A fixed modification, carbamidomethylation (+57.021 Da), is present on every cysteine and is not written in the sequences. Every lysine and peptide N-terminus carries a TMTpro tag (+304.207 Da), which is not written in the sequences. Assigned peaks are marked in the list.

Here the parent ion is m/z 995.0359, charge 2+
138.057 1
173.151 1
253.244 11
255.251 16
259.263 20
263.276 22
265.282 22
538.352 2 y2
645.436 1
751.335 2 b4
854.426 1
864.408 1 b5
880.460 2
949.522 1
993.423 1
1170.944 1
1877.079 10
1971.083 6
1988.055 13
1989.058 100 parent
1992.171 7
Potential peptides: {"CGNDIMTLELSK": 0.90}
Modified residues: only the fixed ones
Calculated monoisotopic mass: 1988.0568 Da
Precursor mass error: +0.2 ppm
Bonds covered: 3 of 11
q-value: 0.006
Taxon: Cricetulus griseus
Measured neutral mass: 1988.057 Da

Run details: Origin (species): Cricetulus griseus. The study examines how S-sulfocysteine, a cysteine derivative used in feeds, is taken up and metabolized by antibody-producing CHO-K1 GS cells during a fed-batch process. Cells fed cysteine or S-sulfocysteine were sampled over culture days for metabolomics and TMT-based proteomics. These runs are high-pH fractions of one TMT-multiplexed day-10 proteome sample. Sample conditions: run type: fraction series; strain: CHO-K1 GS; material: cells; extract: tryptic peptides, high pH reversed-phase fraction; fraction: fraction 3. enzyme=trypsin. Instrument for these spectra: timsTOF Pro.